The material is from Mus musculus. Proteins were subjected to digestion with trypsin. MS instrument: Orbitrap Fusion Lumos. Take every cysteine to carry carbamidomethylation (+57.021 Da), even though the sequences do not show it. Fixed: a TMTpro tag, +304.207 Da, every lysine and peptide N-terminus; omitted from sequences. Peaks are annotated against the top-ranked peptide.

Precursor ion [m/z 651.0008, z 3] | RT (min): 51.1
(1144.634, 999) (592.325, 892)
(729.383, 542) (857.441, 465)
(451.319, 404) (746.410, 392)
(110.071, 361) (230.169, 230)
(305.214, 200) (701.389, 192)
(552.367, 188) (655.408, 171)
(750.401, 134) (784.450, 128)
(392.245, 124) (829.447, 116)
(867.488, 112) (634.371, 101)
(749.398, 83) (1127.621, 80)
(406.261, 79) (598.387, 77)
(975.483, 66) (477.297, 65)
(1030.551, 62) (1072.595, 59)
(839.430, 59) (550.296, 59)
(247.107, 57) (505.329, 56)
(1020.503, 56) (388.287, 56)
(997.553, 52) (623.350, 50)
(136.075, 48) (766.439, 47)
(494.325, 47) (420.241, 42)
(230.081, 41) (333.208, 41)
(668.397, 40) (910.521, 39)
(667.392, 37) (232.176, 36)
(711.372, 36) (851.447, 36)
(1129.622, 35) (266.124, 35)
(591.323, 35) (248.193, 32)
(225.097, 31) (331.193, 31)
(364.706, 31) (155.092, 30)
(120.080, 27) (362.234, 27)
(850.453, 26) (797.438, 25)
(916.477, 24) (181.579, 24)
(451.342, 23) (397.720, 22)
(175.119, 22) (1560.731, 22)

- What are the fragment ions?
  592.325,b3+
729.383,b4+
857.441,b5+
451.319,y1+
110.071,Imm-H
305.214,whole tag
701.389,a4+
655.408,y3+
784.450,y4+
829.447,a5+
867.488,y5-CH4SO+
406.261,b1+
598.387,y2+
477.297,b2+
1030.551,y6-CH4SO+
839.430,b5-H2O+
1020.503,b6+
136.075,Imm-Y
766.439,y4-H2O+
711.372,b4-H2O+
266.124,internal HQ
120.080,Imm-F

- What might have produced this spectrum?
  TADHQYM[+15.9949]EGFK
Assignment confidence: secure

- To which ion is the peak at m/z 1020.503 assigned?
  The peak at m/z 1020.503 is assigned to b6+, which represents the first 6 residues (TADHQY), charge 1+.

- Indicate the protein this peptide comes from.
  Hsp90 co-chaperone Cdc37 (Cdc37, Q61081), residues 244 to 254.

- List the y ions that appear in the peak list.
  y1, y2, y3 and y4.